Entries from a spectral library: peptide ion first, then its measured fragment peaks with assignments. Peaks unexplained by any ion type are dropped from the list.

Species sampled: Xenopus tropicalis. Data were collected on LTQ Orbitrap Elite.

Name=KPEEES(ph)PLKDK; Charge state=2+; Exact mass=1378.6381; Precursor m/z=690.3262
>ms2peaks
101.107, 6 a1
102.054, 2 Imm-E
129.102, 64 y1-18
130.086, 5 y1-17
147.112, 13 y1
199.107, 4 int PE-28
208.143, 3 b2-18
209.091, 2 int PE-18
209.127, 7 b2-17
226.154, 27 b2
227.102, 6 int PE
244.129, 11 y2-18
245.110, 1 y2-17
262.139, 33 y2
337.186, 10 b3-18
339.238, 4 int PLK
355.200, 3 b3
356.143, 4 int PEE
372.223, 8 y3-18
390.233, 15 y3
454.265, 3 int PLKD
466.228, 3 b4-18
484.238, 3 b4
485.187, 4 int PEEE
568.283, 15 b10-98^2
577.289, 30 y10-98^2
582.358, 4 y5-18
595.269, 3 b5-18
600.369, 25 y5
608.761, 2 b10-17^2
613.282, 7 b5
617.272, 6 b10^2
626.274, 8 y10^2
641.336, 100 p-98^2
669.389, 4 y6-98
681.319, 9 p-18^2
681.817, 11 p-17^2
682.303, 24 b6-98
767.365, 3 y6
779.354, 2 b7-98
798.439, 4 y7-98
892.439, 19 b8-98
927.479, 8 y8-98
962.411, 2 a8
972.398, 2 b8-18
990.416, 9 b8
1007.451, 6 y8-18
1020.534, 12 b9-98
1025.456, 4 y8
1056.519, 15 y9-98
1100.509, 2 b9-18
1135.555, 8 b10-98
1153.571, 30 y10-98
1215.516, 1 b10-18
1233.537, 3 b10
1251.551, 9 y10
Confidence in the match: 0.99

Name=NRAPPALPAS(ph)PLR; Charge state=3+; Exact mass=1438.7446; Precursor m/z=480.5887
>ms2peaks
141.102, 6 int AP-28
169.098, 6 int AP
175.118, 26 y1
220.124, 3 b4^2
268.650, 3 b5^2
271.150, 6 b2
311.686, 6 y6-98^2
336.097, 3 int PAS(ph)
342.189, 23 b3
360.676, 36 y6^2
385.255, 30 y3
454.277, 16 y4-98
525.316, 29 y5-98
579.336, 40 a6
607.330, 100 b6
622.366, 89 y6-98
692.419, 37 a7
720.421, 15 b7
Confidence in the match: 0.99